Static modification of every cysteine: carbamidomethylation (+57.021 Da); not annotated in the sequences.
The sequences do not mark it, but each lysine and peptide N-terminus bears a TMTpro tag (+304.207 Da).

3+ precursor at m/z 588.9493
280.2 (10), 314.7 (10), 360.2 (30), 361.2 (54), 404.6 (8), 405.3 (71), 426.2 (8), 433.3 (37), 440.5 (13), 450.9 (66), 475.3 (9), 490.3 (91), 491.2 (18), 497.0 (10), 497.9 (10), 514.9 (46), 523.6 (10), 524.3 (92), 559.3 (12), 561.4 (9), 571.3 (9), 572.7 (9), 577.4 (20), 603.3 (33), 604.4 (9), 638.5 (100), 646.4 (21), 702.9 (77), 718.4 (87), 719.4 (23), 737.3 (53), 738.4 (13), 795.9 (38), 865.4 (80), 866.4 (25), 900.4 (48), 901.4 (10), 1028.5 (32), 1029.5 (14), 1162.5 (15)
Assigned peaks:
  361.2 y2 +WR
  603.3 y4 +IE
  718.4 y5 +D
  865.4 y6 +F
  433.3 y6 2+
  1028.5 y7 +Y
  514.9 y7 2+
  577.4 b3 +NAS
  737.3 b4 +C
  900.4 b5 +Y
  450.9 b5 2+
  524.3 b6 2+ +F
  1162.5 b7 +D
  702.9 b9 2+ +IE
  795.9 b10 2+ +W
  559.3 b3-H2O
  572.7 b7-H2O 2+
  490.3 y3 or b2
  638.5 y9 2+ or b8 2+
  604.4 y4 isotope
  738.4 b4 isotope
  866.4 y6 isotope
  901.4 b5 isotope
Call: NASCYFDIEWR [high]
Molecular formula: C73[13C]7H114N18[15N]2O23S | Matched intensity: 79% | Bond coverage: 7 of 10 | Measured neutral mass: 1763.826 Da | Order not shown by the fragments: N1-S3, I8-E9

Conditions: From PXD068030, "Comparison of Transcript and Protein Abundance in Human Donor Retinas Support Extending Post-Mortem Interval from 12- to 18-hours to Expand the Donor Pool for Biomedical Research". Material from Homo sapiens was analysed. Retina punches were lysed in SDS/TEAB by bead beating and sonication, then S-Trap trypsin digested and TMTpro 16-plex labelled. The mixture was split into 20 online high-pH fractions, then run on low-pH 140-min RP LC on an Orbitrap Eclipse with SPS-MS3. Conditions of this sample: material: retina (macular punch inferior to fovea); mixed in multiplex: post-mortem interval 12 h and 18 h, 7 donors; fraction: high pH fraction 26% acetonitrile. Protease used: trypsin. Instrument and fragmentation method: Orbitrap Eclipse, CID. Low-resolution MS/MS; allow 0.5 m/z on fragment masses.